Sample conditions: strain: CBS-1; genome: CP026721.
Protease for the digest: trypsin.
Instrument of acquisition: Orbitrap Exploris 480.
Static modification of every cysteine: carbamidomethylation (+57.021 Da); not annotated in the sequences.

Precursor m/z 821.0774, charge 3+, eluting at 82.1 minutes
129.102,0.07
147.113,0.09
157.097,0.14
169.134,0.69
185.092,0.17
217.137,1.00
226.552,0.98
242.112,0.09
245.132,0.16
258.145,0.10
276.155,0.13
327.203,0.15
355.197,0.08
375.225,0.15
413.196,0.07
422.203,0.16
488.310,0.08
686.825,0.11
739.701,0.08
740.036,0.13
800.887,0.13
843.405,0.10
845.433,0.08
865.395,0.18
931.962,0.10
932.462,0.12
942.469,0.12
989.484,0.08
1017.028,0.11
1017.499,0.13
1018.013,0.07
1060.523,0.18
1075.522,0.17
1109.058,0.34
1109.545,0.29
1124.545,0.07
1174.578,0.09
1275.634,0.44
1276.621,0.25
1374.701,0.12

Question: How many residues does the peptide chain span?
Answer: Number of residues: 22.

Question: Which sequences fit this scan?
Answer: IMPSGITYSHVTVDDVEEIVEK (very high, 99%)

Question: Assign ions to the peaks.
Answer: 129.102 y_1-H2O+; 147.113 y_1+; 157.097 internal-PS-CO; 185.092 internal-PS; 217.137 a_2+; 242.112 internal-PSG; 245.132 b_2+; 258.145 y_2-H2O+; 276.155 y_2+; 355.197 internal-PSGI; 375.225 y_3+; 488.310 y_4+; 739.701 y_20+++; 740.036 y_20+++ 13C; 845.433 b_8-H2O+; 931.962 y_16++; 932.462 b_9-H2O+; 942.469 y_8-H2O+; 1060.523 y_19++; 1075.522 y_9+; 1109.058 y_20++; 1174.578 y_10+; 1275.634 y_11+; 1374.701 y_12+